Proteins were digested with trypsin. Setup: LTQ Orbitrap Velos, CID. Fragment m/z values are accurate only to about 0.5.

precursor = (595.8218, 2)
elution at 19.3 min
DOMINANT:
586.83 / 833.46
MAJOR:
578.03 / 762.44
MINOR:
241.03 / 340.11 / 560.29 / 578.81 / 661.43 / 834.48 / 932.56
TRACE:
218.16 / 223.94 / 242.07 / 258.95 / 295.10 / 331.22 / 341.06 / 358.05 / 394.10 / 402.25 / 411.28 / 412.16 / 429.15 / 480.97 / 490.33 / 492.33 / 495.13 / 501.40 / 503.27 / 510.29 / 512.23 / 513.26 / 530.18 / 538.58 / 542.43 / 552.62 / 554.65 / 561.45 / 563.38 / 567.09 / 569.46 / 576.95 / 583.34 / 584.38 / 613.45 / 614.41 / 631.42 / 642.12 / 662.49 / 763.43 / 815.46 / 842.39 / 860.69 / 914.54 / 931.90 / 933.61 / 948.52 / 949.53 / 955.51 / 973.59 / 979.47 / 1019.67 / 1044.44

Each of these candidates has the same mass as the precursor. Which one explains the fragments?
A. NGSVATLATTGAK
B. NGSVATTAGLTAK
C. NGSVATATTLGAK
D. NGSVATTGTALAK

D

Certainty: 99%
Assigned peaks: 586.83 -> prec-H2O++, 833.46 -> y9+, 762.44 -> y8+, 932.56 -> y10+, 560.29 -> y6+, 340.11 -> b4-H2O+, 661.43 -> y7+, 834.48 -> y9+ 13C, 241.03 -> b3-H2O+, 933.61 -> y10+ 13C, 501.40 -> y11-H2O++, 763.43 -> y8+ 13C, 512.23 -> b6-H2O+, 429.15 -> b5+, 358.05 -> b4+, 412.16 -> b5-NH3+, 815.46 -> y9-H2O+, 530.18 -> b6+, 973.59 -> b11+, 503.27 -> y5+, 914.54 -> y10-H2O+, 561.45 -> y6+ 13C, 631.42 -> b7+, 842.39 -> b10-H2O+, 402.25 -> y4+, 662.49 -> y7+ 13C, 1044.44 -> b12+, 331.22 -> y3+, 955.51 -> b11-H2O+, 218.16 -> y2+, 242.07 -> b3-NH3+